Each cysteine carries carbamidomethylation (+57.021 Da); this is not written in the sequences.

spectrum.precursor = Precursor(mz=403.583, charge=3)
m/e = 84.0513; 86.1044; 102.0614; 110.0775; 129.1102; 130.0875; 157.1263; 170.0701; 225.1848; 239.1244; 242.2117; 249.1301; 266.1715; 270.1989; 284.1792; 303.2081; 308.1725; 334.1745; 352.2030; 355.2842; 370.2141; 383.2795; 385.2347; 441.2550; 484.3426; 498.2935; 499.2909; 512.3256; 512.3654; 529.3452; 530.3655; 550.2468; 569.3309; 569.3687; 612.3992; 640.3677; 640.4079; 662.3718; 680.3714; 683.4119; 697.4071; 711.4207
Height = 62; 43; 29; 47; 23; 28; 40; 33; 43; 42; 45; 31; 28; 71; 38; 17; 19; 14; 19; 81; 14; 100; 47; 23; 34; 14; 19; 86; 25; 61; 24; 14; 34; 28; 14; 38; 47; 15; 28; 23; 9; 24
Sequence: RLLEQALTHK
Probability: 0.90
Monoisotopic mass: 1207.7037 Da; Share of listed intensity explained: 38%; Taxon: Helicobacter pylori; Neutral mass: 1207.727 Da; Residues the ladder does not order: R1-L2, L7-T8, H9-K10
Fragment matches:
284.18: y2
569.33: y5
697.41: y6
270.20: b2
383.28: b3
512.33: b4
640.37: b5
711.42: b6
130.09: y1-NH3
680.37: y6-NH3
355.28: a3
352.20: internal-LTH

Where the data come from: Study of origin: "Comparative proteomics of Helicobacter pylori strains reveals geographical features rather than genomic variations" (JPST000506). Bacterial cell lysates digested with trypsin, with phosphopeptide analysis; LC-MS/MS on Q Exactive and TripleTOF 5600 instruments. The digesting enzyme was trypsin.